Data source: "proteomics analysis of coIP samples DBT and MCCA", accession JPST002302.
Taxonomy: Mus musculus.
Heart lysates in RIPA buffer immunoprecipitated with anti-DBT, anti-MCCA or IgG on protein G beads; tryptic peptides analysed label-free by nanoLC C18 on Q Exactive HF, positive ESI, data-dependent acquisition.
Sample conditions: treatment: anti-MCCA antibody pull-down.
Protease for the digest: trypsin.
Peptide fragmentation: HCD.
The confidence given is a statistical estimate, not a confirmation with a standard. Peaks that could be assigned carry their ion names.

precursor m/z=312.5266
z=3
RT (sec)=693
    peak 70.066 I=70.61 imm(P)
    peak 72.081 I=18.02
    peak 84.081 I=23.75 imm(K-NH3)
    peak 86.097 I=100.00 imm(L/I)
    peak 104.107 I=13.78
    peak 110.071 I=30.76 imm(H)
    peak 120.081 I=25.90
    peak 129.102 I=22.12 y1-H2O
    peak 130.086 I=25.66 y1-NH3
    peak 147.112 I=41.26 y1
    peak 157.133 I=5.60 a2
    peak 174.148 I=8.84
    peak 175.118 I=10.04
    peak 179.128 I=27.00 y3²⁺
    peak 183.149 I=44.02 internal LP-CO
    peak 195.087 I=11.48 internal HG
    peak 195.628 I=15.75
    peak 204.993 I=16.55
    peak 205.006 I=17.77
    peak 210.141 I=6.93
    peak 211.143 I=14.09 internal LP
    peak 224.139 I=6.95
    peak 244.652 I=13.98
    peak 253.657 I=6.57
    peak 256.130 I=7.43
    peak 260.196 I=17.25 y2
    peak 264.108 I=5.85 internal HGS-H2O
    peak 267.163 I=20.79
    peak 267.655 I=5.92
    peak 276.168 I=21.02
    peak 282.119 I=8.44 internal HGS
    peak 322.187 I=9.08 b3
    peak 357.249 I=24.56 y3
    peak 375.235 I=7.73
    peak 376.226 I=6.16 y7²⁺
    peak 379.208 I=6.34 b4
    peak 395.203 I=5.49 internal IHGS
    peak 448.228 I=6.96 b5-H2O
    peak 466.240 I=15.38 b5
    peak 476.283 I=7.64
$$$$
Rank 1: AIHGSLPIK
Probability correct: 99%
Mods: none; Formula: C43H74N12O11; Explained intensity: 69%; Bonds covered: 7 of 8; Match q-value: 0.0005; Order not shown by the fragments: A1-I2